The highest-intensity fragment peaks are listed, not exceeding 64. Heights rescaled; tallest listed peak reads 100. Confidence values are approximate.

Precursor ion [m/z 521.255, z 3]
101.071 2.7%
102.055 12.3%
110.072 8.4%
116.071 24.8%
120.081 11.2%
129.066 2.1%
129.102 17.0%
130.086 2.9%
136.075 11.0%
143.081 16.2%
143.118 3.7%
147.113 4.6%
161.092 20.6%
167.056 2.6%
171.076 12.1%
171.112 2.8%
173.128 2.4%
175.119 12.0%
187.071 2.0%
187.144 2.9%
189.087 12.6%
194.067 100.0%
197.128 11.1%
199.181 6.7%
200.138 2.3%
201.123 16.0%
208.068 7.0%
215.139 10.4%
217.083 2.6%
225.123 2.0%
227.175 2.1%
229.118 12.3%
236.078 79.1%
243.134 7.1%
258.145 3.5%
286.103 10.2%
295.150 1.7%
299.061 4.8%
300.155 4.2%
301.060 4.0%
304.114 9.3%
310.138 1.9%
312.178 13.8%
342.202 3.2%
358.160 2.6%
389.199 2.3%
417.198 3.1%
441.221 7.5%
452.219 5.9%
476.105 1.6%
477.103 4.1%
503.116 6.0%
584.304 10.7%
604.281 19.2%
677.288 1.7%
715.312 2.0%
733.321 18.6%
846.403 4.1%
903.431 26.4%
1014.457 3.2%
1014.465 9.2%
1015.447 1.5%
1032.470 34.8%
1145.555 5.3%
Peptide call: STDLIEGLEYEHR, 99%
Elemental formula: C67H104N18O25
Monoisotopic mass: 1560.7420 Da
Bonds covered: 11 of 12
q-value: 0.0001
Organism: Danio rerio
Residues whose order the peaks leave open: S1-T2
Peak identities: 102.06 = imm. E, 110.07 = imm. H, 136.08 = imm. Y, 161.09 = a2, 171.08 = b2-H2O, 175.12 = y1, 189.09 = b2, 286.10 = b3-H2O, 295.15 = y2-NH3, 300.16 = internal IEG, 304.11 = b3, 312.18 = y2, 342.20 = internal DLI, 358.16 = y5-H2O 2+, 417.20 = b4, 441.22 = y3, 452.22 = y7 2+, 604.28 = y4, 715.31 = y5-H2O, 733.32 = y5, 846.40 = y6, 903.43 = y7, 1014.47 = y8-H2O, 1015.45 = y8-NH3, 1032.47 = y8, 1145.56 = y9

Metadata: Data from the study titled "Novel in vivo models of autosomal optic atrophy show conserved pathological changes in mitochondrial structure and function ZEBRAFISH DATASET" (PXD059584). Source organism: Danio rerio. The sample: material: larval heads. The sample was digested using trypsin. These spectra were measured on Q Exactive. Fragments with a clear isotope pattern were recalculated as singly charged ions.